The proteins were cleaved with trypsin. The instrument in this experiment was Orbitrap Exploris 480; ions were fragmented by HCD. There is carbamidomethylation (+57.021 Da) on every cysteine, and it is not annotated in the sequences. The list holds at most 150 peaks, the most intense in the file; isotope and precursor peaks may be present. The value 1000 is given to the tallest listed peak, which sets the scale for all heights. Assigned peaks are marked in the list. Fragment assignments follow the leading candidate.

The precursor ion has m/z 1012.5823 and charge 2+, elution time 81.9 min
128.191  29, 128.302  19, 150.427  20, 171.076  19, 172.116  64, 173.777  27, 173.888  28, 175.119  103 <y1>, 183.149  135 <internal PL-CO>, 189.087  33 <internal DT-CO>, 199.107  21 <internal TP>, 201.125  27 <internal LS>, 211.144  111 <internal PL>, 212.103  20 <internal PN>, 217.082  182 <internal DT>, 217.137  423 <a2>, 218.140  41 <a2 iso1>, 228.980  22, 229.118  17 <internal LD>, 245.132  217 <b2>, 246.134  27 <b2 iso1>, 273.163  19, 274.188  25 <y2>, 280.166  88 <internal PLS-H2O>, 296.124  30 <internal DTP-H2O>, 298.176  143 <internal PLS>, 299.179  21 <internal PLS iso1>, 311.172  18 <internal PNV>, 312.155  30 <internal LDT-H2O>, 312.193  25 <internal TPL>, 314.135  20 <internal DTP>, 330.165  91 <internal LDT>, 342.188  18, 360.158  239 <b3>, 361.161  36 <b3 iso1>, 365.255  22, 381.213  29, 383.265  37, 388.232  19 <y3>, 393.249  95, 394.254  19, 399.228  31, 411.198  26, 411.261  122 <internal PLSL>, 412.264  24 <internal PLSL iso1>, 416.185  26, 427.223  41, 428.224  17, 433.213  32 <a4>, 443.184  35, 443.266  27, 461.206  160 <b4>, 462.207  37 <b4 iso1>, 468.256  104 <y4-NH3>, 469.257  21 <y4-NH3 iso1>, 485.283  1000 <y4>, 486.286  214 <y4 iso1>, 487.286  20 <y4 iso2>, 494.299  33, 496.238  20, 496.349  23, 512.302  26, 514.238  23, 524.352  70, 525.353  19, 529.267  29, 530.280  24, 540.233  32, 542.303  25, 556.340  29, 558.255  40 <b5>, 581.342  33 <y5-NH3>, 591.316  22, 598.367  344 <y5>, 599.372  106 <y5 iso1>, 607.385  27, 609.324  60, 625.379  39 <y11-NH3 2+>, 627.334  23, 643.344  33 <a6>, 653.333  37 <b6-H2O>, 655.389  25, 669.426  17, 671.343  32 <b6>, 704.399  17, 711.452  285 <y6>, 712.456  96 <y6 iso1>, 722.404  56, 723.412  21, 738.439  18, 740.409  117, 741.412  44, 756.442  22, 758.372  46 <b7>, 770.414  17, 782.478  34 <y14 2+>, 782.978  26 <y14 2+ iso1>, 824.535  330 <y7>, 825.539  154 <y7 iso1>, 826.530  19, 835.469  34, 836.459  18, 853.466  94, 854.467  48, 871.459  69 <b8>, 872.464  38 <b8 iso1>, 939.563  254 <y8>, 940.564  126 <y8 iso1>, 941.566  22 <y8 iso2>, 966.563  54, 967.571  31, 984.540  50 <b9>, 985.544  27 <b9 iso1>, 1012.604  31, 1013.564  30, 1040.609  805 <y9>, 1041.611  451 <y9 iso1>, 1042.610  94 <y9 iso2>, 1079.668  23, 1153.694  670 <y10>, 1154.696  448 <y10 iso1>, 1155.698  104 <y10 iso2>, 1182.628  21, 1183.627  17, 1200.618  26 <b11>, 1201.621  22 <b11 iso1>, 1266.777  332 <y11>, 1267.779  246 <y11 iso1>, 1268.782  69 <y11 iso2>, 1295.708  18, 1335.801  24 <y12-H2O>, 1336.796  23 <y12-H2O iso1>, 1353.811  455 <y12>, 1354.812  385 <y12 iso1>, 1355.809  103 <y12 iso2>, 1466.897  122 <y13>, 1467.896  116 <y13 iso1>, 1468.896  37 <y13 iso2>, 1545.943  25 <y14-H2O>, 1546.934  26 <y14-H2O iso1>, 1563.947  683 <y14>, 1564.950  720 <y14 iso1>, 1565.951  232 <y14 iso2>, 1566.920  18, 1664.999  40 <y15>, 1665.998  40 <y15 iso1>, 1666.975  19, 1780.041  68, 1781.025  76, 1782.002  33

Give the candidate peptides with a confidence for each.
1) MLDTPLSLITDILLPNVR | probable, 90%

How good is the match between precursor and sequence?
The deviation from the calculated m/z of 1012.5767 is +5.6 ppm.

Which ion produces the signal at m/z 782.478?
m/z 782.478 is identified as y14 2+, representing the last 14 residues (PLSLITDILLPNVR), charge 2+.

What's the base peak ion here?
Peak at m/z 485.283, assigned y4: the last 4 residues (PNVR), charge 1+.